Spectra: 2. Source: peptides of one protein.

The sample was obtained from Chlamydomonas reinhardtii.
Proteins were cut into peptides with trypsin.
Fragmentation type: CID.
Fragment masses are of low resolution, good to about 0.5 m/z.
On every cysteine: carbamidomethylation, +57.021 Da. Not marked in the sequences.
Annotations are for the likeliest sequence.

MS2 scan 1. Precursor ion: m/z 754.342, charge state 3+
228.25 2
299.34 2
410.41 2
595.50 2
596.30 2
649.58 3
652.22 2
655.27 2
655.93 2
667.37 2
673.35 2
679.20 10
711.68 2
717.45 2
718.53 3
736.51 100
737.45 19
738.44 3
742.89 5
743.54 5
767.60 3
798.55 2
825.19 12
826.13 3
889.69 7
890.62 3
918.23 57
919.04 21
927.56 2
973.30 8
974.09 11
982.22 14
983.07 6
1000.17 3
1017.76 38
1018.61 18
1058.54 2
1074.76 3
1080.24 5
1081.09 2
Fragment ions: 1058.54 = y10; 767.60 = y14^2+; 825.19 = y15^2+ +D; 889.69 = y16^2+ +E; 918.23 = y17^2+ +G; 982.22 = y18^2+ +Q; 655.27 = y18^3+; 1017.76 = y19^2+ +A; 1074.76 = y20^2+ +N; 299.34 = b3 +LNA
Top hit: LNAQGEDCALMMETSGHGALR
Assignment confidence: secure

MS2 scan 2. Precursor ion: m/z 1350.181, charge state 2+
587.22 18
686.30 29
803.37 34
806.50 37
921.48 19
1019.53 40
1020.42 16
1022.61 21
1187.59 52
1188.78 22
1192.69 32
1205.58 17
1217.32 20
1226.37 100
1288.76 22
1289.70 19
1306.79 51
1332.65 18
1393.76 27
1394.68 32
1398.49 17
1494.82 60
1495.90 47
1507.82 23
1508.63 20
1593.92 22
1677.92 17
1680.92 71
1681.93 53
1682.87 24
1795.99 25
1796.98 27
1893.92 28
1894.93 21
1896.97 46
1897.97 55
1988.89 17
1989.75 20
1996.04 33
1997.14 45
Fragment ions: 806.50 = y8; 921.48 = y9 +D; 1022.61 = y10 +T; 1192.69 = y12 +GL; 1306.79 = y13 +N; 1393.76 = y14 +S; 1494.82 = y15 +T; 1593.92 = y16 +V; 1680.92 = y17 +S; 1795.99 = y18 +D; 1896.97 = y19 +T; 1996.04 = y20 +V; 1226.37 = y25^2+; 803.37 = b8; 1019.53 = b10 +TD; 1205.58 = b12 +SV; 1507.82 = b15 +TSN; 1677.92 = b17 +GL; 1893.92 = b19 +TD; 1288.76 = y13-H2O; 1217.32 = y25-H2O^2+; 587.22 = b6-H2O; 686.30 = b7-H2O; 1187.59 = b12-H2O; 1020.42 = b10 isotope; 1188.78 = b12-H2O isotope; 1289.70 = y13-H2O isotope; 1495.90 = y15 isotope; 1508.63 = b15 isotope; 1681.93 = y17 isotope; 1796.98 = y18 isotope; 1894.93 = b19 isotope; 1897.97 = y19 isotope; 1997.14 = y20 isotope
Top hit: (pyro)-QHPGTTVVTDSVTSNGLTDFITALGGK
Assignment confidence: secure

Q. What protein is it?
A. phosphoglucomutase (alpha-D-glucose-1,6-bisphosphate-dependent) (CHLRE_03g144707v5, A0A2K3DV69).

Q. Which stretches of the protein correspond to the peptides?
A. QHPGTTVVTDSVTSNGLTDFITALGGK (483-509), LNAQGEDCALMMETSGHGALR (527-547).

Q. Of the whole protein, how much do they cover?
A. Of the 745 residues in the protein, the peptides cover 48, or 6%.